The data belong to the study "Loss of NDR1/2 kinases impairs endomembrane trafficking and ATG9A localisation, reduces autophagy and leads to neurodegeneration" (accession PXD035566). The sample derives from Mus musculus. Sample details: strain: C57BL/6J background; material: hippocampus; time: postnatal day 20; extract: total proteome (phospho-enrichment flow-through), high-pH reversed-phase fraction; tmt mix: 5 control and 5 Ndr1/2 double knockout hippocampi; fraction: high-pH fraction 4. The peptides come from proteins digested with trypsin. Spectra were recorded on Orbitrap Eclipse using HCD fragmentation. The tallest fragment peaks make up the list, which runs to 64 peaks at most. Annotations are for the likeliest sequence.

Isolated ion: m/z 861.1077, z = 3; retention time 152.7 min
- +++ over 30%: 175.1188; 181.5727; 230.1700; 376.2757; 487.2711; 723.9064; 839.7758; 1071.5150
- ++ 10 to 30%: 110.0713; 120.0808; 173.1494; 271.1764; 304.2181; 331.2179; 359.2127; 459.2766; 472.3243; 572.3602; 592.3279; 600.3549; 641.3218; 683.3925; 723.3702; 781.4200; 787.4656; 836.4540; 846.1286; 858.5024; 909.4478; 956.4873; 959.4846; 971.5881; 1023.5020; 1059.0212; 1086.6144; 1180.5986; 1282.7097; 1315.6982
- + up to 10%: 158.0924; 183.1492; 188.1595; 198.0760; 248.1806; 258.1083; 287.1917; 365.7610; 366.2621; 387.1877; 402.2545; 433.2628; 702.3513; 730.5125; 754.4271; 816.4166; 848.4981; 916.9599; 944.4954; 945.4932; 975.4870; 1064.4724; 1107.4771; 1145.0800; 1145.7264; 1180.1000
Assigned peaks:
y1	175.1188
y4	472.3243
y7	787.4656
y8	858.5024
y9	971.5881
y10	1086.6144
y13++	723.9064
y14++	781.4200
b1	359.2127
b2	487.2711
b3	600.3549
y1-NH3	158.0924
y2-NH3	271.1764
y12-NH3	1282.7097
y17-NH3++	909.4478
b4-CH4SO	683.3925
b5-CH4SO	754.4271
b7-CH4SO	956.4873
b8-CH4SO	1071.5150
a1	331.2179
a2	459.2766
a3	572.3602
precursor-CH4SO+++	839.7758
internal-DLAS	387.1877
Imm-F	120.0808
tag ion	230.1700
Possible identities: {"[TMT6plex]-EQLM[Oxidation]ASDDFGRDLASVQ[Deamidated]ALLR": "95%"}
Formula: C107[13C]4H182N29[15N]O38S | Bond coverage: 11 of 20 | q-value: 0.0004 | Protein match: Spectrin alpha chain, non-erythrocytic 1 (Sptan1, P16546) | Position in protein: 275-295